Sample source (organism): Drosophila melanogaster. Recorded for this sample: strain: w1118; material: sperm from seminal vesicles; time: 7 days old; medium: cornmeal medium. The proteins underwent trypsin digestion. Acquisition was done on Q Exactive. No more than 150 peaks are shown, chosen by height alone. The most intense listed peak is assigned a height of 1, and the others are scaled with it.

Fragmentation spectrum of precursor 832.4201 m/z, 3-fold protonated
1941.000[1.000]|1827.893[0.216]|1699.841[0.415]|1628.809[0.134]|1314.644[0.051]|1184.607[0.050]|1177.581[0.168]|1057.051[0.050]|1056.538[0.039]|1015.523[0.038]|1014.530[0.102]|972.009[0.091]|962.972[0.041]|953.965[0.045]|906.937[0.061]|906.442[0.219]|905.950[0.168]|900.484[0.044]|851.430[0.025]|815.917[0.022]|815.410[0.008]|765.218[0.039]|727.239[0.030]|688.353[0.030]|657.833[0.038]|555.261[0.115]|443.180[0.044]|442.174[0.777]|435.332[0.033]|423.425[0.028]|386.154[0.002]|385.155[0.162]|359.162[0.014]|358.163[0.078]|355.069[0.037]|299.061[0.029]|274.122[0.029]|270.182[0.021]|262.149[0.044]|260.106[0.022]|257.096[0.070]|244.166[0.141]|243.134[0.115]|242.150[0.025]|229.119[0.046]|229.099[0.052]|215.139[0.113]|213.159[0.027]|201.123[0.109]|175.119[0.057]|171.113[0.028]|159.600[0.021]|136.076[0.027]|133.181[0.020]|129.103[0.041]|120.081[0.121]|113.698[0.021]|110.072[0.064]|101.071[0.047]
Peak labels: {"101.071": "Q immonium", "110.072": "H immonium", "136.076": "Y immonium", "171.113": "internal GI", "175.119": "y1", "229.099": "a2", "242.150": "internal IQ", "257.096": "b2", "385.155": "b3", "442.174": "b4", "443.180": "b4 13C", "555.261": "b5", "657.833": "y10²⁺", "900.484": "y7", "905.950": "y15-NH3²⁺", "1014.530": "y8", "1177.581": "y9", "1314.644": "y10", "1628.809": "y13", "1699.841": "y14", "1827.893": "y15", "1941.000": "y16"}
Suggested sequence: C[Pyro-carbamidomethyl]IQGILQASNLHYNQENQILR (confidence 75%); alternatively other (confidence 25%)